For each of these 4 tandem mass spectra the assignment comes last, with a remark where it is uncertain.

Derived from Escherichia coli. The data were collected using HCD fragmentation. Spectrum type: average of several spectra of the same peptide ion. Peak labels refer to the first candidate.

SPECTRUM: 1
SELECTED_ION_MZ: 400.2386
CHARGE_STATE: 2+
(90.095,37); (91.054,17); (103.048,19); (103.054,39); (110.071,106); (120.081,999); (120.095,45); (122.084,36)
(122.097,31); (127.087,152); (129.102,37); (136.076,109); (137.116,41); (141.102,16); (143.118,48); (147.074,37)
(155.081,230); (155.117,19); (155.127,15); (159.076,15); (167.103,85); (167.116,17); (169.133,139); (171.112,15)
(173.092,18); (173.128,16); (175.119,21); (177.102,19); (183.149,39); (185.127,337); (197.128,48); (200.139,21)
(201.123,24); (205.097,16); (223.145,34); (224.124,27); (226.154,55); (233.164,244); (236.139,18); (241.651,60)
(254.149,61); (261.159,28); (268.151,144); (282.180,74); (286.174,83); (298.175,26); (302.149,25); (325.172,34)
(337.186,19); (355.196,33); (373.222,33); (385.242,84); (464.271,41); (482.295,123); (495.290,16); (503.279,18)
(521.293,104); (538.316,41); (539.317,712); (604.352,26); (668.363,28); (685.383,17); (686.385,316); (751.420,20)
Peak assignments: y1+ at 185.127, y2+ at 286.174, y3+ at 385.242, y4+ at 482.295, y4++ at 241.651, y5+ at 539.317, y6+ at 686.385, b2+ at 261.159, y1-H2O+ at 167.116, a2+ at 233.164, internal GP-CO at 127.087, internal GP at 155.081, internal PV-CO at 169.133, internal VT-CO at 173.128, internal FG-CO at 177.102, internal PV at 197.128, internal VT at 201.123, internal FG at 205.097, internal GPV at 254.149, internal PVT at 298.175, internal FGP at 302.149, internal GPVT at 355.196, imm. F at 120.081
Best match: IFGPVTR(+10.01) - almost certain, 99%
Matched intensity: 70%
Bond coverage: 6 of 6

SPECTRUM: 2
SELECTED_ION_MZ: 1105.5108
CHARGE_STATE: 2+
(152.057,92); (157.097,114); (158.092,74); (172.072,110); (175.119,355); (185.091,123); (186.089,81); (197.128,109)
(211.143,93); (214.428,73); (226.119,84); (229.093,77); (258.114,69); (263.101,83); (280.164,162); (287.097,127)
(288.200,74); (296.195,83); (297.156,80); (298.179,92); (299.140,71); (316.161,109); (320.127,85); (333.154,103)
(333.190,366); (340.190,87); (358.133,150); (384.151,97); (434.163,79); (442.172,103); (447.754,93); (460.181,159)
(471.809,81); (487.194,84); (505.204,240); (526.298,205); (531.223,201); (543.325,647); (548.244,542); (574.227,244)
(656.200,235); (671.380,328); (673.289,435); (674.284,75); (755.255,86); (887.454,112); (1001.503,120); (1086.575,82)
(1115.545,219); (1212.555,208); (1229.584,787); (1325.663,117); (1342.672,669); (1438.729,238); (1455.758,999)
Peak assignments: y1+ at 175.119, y3+ at 333.190, y5+ at 543.325, y6+ at 671.380, y8+ at 887.454, y9+ at 1001.503, y10+ at 1115.545, y11+ at 1229.584, y12+ at 1342.672, y13+ at 1455.758, b2+ at 263.101, b3+ at 320.127, b4+ at 434.163, b5+ at 505.204, b6+ at 656.200, b7+ at 755.255, y1-NH3+ at 158.092, y3-NH3+ at 316.161, y5-NH3+ at 526.298, y11-NH3+ at 1212.555, y12-NH3+ at 1325.663, y13-NH3+ at 1438.729, b5-H2O+ at 487.194, internal GN at 172.072, internal NA at 186.089, internal PI at 211.143, internal QP at 226.119, internal NN at 229.093, internal DGN at 287.097, internal DGNA at 358.133
Best match: FDGNAC(+47.98)VLLNNNSEQPIGTR - almost certain, 99%
Matched intensity: 68%
Bond coverage: 15 of 19

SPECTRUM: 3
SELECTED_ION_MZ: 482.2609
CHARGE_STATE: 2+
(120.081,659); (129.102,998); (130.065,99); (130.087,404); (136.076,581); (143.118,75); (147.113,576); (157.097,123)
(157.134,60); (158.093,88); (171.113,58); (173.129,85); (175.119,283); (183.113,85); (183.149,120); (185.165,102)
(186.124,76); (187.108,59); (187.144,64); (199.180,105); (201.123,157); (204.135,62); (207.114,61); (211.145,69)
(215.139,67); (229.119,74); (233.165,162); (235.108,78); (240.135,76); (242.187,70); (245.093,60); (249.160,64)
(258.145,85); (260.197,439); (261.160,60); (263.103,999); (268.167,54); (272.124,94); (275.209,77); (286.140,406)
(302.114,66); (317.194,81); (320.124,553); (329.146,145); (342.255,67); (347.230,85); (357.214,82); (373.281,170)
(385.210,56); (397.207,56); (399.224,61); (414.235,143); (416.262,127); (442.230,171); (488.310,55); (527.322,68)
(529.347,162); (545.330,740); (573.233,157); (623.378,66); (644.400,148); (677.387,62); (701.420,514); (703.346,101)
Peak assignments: y1+ at 147.113, y2+ at 260.197, y3+ at 373.281, y4+ at 488.310, y5+ at 545.330, y6+ at 644.400, y7+ at 701.420, b2+ at 263.103, b3+ at 320.124, y1-H2O+ at 129.102, y1-NH3+ at 130.087, y2-H2O+ at 242.187, y5-H2O+ at 527.322, b2-H2O+ at 245.093, b3-H2O+ at 302.114, b6-H2O+ at 573.233, a2+ at 235.108, internal GV at 157.097, internal DI-CO at 201.123, internal DI at 229.119, internal VGD at 272.124, internal GDI at 286.140, internal GVGD at 329.146, internal VGDI at 385.210, internal GDII at 399.224, imm. Y at 136.076
Best match: (+27.99)-YAGVGDIIK - almost certain, 99%
Matched intensity: 66%
Bond coverage: 7 of 8

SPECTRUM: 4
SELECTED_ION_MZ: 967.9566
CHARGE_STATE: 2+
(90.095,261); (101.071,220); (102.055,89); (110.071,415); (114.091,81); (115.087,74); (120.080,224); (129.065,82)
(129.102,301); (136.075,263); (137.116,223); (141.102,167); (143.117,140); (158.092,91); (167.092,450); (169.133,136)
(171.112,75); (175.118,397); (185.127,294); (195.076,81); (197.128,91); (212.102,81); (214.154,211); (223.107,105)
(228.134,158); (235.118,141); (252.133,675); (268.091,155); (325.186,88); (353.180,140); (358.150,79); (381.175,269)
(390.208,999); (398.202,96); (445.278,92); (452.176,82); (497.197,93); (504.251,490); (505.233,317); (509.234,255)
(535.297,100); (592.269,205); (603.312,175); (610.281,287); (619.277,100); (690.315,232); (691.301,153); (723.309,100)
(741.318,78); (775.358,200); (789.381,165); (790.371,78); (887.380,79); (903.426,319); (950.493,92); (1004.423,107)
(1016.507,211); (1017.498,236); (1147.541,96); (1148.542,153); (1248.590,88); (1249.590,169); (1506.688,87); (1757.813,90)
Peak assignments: y1+ at 175.118, y4+ at 390.208, y5+ at 504.251, y6+ at 619.277, y7+ at 690.315, y8+ at 789.381, y9+ at 903.426, y10+ at 1016.507, y11+ at 1147.541, y12+ at 1248.590, y1-NH3+ at 158.092, imm. Q at 101.071, imm. E at 102.055, y10+ 13C at 1017.498
Best match: M(+57.02)IQEQTMLNVADNSGAR - about even, 60% / MIQE(+57.02)QTMLNVADNSGAR - less likely, 25% / (+57.02)-MIQEQTMLNVADNSGAR - less likely, 10%